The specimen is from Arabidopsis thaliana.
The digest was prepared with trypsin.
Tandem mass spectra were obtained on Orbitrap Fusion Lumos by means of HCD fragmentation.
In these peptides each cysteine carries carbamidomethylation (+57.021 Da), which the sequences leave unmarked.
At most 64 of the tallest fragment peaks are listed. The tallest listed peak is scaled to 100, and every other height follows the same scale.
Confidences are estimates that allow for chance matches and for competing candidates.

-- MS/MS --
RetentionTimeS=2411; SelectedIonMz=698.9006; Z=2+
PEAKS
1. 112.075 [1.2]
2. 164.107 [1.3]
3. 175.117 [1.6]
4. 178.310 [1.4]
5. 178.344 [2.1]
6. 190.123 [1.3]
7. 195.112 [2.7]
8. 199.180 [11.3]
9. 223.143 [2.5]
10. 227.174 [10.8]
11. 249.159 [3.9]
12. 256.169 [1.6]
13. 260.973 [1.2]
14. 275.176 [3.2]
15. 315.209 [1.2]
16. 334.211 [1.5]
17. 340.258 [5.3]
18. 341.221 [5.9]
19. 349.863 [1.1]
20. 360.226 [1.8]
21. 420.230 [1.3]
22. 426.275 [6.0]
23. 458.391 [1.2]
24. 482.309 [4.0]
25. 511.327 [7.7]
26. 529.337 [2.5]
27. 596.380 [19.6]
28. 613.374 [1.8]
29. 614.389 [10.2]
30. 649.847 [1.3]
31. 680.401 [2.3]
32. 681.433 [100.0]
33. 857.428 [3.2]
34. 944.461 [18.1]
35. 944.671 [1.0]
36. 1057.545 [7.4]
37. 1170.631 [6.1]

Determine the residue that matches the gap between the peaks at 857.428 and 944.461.
The interval measures 87.033 and matches serine (S), residue mass 87.032.

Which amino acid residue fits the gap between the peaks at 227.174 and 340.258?
Observed 113.084, residue mass 113.084, matched to leucine or isoleucine (L/I).

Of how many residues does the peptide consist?
12 residues long.

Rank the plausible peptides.
1. LILISTNCPPLR: 0.99

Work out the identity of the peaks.
175.12 y1
199.18 a2
227.17 b2
340.26 b3
482.31 y4
857.43 y7
944.46 y8
1057.55 y9
1170.63 y10

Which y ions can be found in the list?
y1, y4, y7, y8, y9 and y10.

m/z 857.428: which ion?
The ion at m/z 857.428 is y7, corresponding to the last 7 residues (TNCPPLR), charge 1+.